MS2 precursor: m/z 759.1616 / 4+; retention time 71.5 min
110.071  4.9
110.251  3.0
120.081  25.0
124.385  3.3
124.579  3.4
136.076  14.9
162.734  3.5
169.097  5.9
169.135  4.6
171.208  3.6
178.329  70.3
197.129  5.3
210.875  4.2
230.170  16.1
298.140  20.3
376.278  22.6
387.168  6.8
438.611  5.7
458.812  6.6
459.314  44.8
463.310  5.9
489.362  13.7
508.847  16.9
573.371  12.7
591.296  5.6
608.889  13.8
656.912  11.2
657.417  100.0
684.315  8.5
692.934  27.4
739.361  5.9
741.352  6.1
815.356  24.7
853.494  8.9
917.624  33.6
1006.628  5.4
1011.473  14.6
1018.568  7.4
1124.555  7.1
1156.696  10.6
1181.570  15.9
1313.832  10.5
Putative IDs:
- LNDGHFMPVLGFGTYAPAEVPK[TMT6plex]SK[TMT6plex] - 0.99
Mods: a TMT 6/10/11-plex tag on K22 and a TMT 6/10/11-plex tag on K24
Monoisotopic mass: 3032.6199 Da
Mass error: -0.9 ppm
Matched intensity: 74%
Bonds covered: 14 of 23
Measured neutral mass: 3032.617 Da
Order not fixed by the main ion series: L1-F6, P8-V9, G13-Y15, P21-K22
Fragment matches: 110.071 = H immonium; 120.081 = F immonium; 136.076 = Y immonium; 169.097 = int(AP); 169.135 = int(PV-CO); 197.129 = int(PV); 230.170 = whole tag; 298.140 = int(PAE); 376.278 = y1; 438.611 = y8 3+; 459.314 = y4 2+; 463.310 = y2; 508.847 = y5 2+; 573.371 = y6 2+; 591.296 = b11 2+; 608.889 = y7 2+; 657.417 = y8 2+; 684.315 = b6; 692.934 = y9 2+; 815.356 = b7; 853.494 = y12 2+; 917.624 = y4; 1011.473 = b9; 1124.555 = b10; 1181.570 = b11; 1313.832 = y8

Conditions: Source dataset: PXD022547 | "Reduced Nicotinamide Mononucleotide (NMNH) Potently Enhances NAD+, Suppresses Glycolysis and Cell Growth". Source organism: Homo sapiens. Sample conditions: material: cultured cells. Enzyme used for proteolysis: trypsin. Spectra from Orbitrap Fusion Lumos, fragmentation method HCD.